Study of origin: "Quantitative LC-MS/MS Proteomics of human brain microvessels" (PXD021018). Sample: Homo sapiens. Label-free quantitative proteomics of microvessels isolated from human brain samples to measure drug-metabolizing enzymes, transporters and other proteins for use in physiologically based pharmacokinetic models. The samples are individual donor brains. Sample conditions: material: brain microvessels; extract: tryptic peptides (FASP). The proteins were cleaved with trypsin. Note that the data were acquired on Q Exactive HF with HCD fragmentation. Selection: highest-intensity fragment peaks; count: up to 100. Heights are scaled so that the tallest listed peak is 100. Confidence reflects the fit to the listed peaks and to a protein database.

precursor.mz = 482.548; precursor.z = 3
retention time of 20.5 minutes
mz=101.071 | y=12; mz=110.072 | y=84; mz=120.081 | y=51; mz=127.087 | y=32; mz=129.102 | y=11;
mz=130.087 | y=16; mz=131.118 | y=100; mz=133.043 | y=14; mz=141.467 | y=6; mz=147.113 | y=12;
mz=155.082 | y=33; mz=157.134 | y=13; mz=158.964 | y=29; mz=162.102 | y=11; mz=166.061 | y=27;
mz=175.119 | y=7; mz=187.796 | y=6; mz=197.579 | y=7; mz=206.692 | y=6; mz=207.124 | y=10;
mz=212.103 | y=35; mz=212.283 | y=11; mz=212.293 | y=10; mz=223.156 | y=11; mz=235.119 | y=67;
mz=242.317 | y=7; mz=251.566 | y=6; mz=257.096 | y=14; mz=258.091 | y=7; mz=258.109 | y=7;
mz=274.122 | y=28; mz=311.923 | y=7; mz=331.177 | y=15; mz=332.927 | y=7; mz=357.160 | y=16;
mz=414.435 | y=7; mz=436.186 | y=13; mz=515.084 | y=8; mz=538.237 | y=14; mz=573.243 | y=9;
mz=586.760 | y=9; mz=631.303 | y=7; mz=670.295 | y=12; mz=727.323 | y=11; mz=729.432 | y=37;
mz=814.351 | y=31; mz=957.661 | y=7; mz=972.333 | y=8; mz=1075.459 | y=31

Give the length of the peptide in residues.
13 residues.

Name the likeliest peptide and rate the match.
1. LC[+57.0215]PGGFSGPHC[+57.0215]EK (confident, 99%)

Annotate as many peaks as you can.
110.072 [imm. H], 120.081 [imm. F], 129.102 [y1-H2O], 130.087 [y1-NH3], 133.043 [imm. C(cam)], 147.113 [y1], 212.103 [int. PGG], 274.122 [b2], 436.186 [y3], 538.237 [y10++], 573.243 [y4], 586.760 [y11++], 670.295 [y5], 727.323 [y6], 814.351 [y7], 1075.459 [y10]

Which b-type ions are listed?
b2.

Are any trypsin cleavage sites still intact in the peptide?
None.